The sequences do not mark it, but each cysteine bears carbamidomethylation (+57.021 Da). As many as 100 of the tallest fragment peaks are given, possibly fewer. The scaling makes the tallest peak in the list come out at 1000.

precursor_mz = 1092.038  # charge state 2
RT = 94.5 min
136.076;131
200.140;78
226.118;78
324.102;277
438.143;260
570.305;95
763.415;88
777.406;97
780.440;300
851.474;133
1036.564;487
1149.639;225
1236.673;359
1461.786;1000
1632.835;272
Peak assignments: {"imm. Y": 136.076, "int. PQ": 226.118, "b2": 324.102, "b3": 438.143, "y4": 570.305, "y6-NH3": 763.415, "y6": 780.440, "y7": 851.474, "y9": 1036.564, "y10": 1149.639, "y11": 1236.673, "y13": 1461.786, "y15": 1632.835}
Peptide matches:
#1 YCNIGNPQSLGQAPITFFR [0.99]
PTMs: only the fixed ones | Elemental formula: C98H147N27O28S | Calculated mass: 2182.0630 Da | Measured neutral mass: 2182.061 Da | Specificity: one end was not made by the enzyme

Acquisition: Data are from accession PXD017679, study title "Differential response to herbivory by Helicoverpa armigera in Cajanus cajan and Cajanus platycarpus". The biological material was derived from Cajanus cajan. Leaf proteomes of pod borer susceptible Cajanus cajan and resistant wild relative Cajanus platycarpus are compared after Helicoverpa armigera herbivory. The design likely includes control and herbivore-fed leaves at time points such as 96 h. Conditions of this sample: material: leaf. The protease here was trypsin. The instrument used was Q Exactive HF.